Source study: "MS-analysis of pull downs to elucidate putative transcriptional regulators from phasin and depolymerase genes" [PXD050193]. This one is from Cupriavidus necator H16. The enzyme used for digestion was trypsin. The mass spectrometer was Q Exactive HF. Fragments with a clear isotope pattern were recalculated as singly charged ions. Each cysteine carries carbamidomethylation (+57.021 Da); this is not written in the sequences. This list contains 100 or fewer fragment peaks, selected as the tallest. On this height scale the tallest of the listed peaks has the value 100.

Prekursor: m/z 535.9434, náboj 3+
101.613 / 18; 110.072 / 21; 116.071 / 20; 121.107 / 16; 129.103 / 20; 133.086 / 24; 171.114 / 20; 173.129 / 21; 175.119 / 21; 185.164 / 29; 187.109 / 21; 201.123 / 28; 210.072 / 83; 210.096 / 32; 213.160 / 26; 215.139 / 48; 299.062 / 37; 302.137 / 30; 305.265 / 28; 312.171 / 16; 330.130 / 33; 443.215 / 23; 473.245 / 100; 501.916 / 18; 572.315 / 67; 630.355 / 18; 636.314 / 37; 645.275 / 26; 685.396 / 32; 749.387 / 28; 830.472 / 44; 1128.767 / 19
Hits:
  VSDIDDVILVGGM(+15.99)TR 0.90
Molecular formula: C67H116N18O25S; Theoretical neutral mass: 1604.8080 Da; Mass error: +0.2 ppm; Cleavages seen: 6 of 14; From protein: Chaperone protein DnaK (dnaK, Q0K757); Location: 332-346; Taxon: Cupriavidus necator; Measured neutral mass: 1604.808 Da
Fragment assignments: 175.119 y1; 636.314 y6; 749.387 y7; 187.109 b2; 302.137 b3; 645.275 b6; 473.245 y5-CH4SO; 572.315 y6-CH4SO; 685.396 y7-CH4SO